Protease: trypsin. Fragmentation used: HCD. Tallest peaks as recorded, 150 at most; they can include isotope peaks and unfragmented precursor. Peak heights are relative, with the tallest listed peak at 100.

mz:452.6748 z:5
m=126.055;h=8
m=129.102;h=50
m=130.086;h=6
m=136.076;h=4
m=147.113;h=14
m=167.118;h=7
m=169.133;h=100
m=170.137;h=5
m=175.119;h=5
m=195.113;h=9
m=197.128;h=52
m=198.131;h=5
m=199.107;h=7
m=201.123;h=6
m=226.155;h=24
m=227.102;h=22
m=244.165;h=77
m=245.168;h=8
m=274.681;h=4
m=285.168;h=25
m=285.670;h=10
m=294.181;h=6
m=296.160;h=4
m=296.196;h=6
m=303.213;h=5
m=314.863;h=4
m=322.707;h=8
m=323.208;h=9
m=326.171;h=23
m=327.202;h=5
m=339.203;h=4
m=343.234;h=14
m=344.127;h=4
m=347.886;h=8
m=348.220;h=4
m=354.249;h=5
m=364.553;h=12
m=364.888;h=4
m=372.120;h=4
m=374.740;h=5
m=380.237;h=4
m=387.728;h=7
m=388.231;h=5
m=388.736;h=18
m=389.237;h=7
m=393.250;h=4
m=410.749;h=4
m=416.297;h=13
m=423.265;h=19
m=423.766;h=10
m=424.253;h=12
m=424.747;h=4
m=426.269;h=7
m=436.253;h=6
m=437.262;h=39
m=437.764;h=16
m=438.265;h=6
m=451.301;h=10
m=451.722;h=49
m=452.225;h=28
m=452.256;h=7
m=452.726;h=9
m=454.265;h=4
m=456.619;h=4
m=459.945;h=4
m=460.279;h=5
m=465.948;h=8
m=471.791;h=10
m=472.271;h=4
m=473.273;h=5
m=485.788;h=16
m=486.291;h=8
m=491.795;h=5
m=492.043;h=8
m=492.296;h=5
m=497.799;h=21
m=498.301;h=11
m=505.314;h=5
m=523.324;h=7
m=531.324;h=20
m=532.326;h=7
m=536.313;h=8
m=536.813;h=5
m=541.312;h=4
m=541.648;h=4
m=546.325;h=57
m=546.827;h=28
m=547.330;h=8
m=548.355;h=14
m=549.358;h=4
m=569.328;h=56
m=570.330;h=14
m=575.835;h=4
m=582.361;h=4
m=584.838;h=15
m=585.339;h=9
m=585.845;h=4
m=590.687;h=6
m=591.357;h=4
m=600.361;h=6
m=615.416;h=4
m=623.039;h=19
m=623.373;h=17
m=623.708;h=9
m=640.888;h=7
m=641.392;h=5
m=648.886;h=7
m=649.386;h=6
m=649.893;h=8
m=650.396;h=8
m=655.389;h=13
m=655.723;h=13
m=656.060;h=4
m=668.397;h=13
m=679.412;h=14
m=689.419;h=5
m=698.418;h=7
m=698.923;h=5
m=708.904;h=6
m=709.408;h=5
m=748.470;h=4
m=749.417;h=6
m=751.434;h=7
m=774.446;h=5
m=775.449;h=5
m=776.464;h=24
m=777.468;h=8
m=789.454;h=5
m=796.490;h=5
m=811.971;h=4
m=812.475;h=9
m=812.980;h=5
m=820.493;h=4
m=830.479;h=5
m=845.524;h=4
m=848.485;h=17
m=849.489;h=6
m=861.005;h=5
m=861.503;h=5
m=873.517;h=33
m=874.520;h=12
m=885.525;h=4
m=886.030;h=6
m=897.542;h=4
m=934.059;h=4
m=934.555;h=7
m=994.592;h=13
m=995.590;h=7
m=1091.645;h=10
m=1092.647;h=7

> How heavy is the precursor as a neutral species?
Computed: 2258.338 Da. Method: (m/z − 1.00728) × 5.

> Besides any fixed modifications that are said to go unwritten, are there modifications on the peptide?
No, none.

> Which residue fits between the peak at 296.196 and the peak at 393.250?
The difference is 97.054, which corresponds to proline (P), residue mass 97.053.

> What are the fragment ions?
y1 +K	147.113
y2 +P	244.165
y3 +V	343.234
y4 +E	472.271
y5 +P	569.328
y5++	285.168
y6 +V	668.397
y7 +K	796.490
y8 +T	897.542
y9 +P	994.592
y9++	497.799
y10 +P	1091.645
y10++	546.325
y10+++	364.553
y13++ +PEV	708.904
y16++ +PKK	885.525
y16+++	590.687
y17++ +P	934.059
y17+++	623.039
y18+++ +P	655.389
b2 +VP	197.128
b3 +V	296.196
b4 +P	393.250
b15+++	531.324
y1-H2O	129.102
y1-NH3	130.086
y2-H2O	226.155
y4-H2O	454.265
b7-NH3	698.418
b17-NH3++	886.030
a2	169.133
internal PP-CO	167.118
internal PP	195.113
internal PT	199.107
internal PE	227.102
internal PVP	294.181
internal PPT	296.160
internal PPK	323.208
internal PEV	326.171
internal PTK	327.202
internal PKK	354.249
internal PPTK	424.253
internal PTKV	426.269
internal PPKK	451.301
internal PPTKV	523.324
internal PPPKK	548.355
internal PKKPEV	679.412
a2 iso1	170.137
b2 iso1	198.131
y2 iso1	245.168
y5++ iso1	285.670
y10+++ iso1	364.888
y9++ iso1	498.301
y10++ iso1	546.827
y10++ iso2	547.330
internal PPPKK iso1	549.358
y5 iso1	570.330
y17+++ iso1	623.373
y17+++ iso2	623.708
y18+++ iso1	655.723
y18+++ iso2	656.060
y13++ iso1	709.408
y17++ iso1	934.555
y9 iso1	995.590
y10 iso1	1092.647

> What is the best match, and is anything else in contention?
VPVPPPKKPEVPPTKVPEVPK (confident)

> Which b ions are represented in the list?
b2, b3, b4 and b15.